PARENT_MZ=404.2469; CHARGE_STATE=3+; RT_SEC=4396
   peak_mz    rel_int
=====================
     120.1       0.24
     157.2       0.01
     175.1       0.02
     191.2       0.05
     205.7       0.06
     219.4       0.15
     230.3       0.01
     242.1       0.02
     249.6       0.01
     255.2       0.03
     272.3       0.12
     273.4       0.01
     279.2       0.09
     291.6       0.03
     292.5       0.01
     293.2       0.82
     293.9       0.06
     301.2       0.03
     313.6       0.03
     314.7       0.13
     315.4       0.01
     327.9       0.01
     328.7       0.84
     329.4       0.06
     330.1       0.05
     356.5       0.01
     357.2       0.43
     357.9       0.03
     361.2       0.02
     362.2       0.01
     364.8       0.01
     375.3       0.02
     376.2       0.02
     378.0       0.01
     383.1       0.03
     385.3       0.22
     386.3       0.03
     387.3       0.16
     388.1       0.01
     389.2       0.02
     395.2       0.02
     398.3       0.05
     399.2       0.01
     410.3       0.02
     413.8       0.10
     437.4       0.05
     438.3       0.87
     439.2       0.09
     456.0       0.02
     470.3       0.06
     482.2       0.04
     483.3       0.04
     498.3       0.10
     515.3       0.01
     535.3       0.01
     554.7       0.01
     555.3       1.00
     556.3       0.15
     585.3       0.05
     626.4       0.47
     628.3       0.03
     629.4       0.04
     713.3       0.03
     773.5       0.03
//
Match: [+229.1629]-AHFAGLLPR
Assignment confidence: very high
Modified residues: a TMT 6/10/11-plex tag on the N-terminus
Precursor error: +0.3 ppm
Explained intensity: 81%
Bonds covered: 7 of 8
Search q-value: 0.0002
Taxon: Paratrimastix pyriformis
Precursor neutral mass: 1209.719 Da
Interpreted peaks: Imm-F (120.1), y2-NH3 (255.2), y2 (272.3), b3^2 (293.2), b1 (301.2), b4^2 (328.7), b5^2 (357.2), y3 (385.3), y3+i (386.3), y7^2 (387.3), a2 (410.3), b6^2 (413.8), b2 (438.3), b2+i (439.2), b7^2 (470.3), y4 (498.3), y5 (555.3), y5+i (556.3), b3 (585.3), y6 (626.4), b5 (713.3), y7 (773.5)

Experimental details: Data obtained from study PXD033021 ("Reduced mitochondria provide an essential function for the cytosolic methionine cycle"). The sample analysed here came from Paratrimastix pyriformis. The sample: material: cells; tmt channels: differential centrifugation subcellular fractions (LOPIT). Proteins were cut into peptides with trypsin. Note that the data were acquired on Orbitrap Fusion with CID fragmentation. Fragment tolerance: 0.5 m/z.